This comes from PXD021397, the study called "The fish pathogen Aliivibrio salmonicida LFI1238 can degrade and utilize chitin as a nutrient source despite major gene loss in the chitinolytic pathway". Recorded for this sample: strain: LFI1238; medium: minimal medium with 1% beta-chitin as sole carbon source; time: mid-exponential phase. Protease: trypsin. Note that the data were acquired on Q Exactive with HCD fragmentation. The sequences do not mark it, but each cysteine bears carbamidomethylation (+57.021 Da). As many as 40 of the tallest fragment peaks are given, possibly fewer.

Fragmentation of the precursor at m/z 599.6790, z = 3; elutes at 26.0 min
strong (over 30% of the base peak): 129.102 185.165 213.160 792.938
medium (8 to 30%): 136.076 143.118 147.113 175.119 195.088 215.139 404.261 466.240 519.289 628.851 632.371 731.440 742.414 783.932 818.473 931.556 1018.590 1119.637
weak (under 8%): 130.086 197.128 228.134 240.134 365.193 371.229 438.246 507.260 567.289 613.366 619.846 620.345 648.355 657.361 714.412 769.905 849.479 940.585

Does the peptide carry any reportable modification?
No.

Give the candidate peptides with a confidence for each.
VITGLGHTSLSVLDTKR (99%)

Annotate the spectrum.
175.119: y1; 185.165: a2; 195.088: GH internal; 197.128: IT-H2O internal; 213.160: b2; 215.139: IT internal; 228.134: GLG internal; 365.193: GLGH internal; 371.229: b4; 404.261: y3; 519.289: y4; 619.846: y11-H2O++; 620.345: y11-H2O++ isotope; 628.851: y11++; 632.371: y5; 648.355: y12-H2O++; 657.361: y12++; 714.412: y6-NH3; 731.440: y6; 742.414: y14++; 783.932: y15-H2O++; 792.938: y15++; 818.473: y7; 849.479: y16++; 931.556: y8; 1018.590: y9; 1119.637: y10

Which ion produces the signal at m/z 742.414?
Ion y14++ is the peak at m/z 742.414: the last 14 residues (GLGHTSLSVLDTKR), charge 2+.

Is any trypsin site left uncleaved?
Yes: after K16 (1 in all).

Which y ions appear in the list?
y1, y3, y4, y5, y6, y7, y8, y9, y10, y11, y12, y14, y15 and y16.